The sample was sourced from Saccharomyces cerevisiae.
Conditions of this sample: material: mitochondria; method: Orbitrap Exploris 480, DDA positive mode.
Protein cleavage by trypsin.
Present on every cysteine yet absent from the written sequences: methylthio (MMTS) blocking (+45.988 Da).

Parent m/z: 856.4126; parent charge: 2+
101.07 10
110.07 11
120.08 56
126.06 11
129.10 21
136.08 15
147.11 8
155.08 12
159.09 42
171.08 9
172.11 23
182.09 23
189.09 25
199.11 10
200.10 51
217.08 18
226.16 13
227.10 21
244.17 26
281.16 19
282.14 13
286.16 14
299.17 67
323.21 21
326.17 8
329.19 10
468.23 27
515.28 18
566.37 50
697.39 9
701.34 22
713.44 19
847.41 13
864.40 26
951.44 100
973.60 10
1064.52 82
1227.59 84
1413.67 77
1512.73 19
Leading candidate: QAVWYISYGEWGPR, 0.99
Calculated monoisotopic mass: 1710.8154 Da | Mass error: -2.8 ppm | Share of listed intensity explained: 69% | Measured neutral mass: 1710.811 Da | Order taken from the database: Q1-A2, G9-E10, G12-R14
Matched peaks: 329.19 (y3); 515.28 (y4); 701.34 (y6); 864.40 (y7); 951.44 (y8); 1064.52 (y9); 1227.59 (y10); 1413.67 (y11); 1512.73 (y12); 200.10 (b2); 299.17 (b3); 182.09 (b2-18); 281.16 (b3-18); 282.14 (b3-17); 468.23 (b4-17); 101.07 (a1); 172.11 (a2); 847.41 (prec-18^2); 155.08 (int. GP); 286.16 (int. VW); 136.08 (imm. Y); 159.09 (imm. W)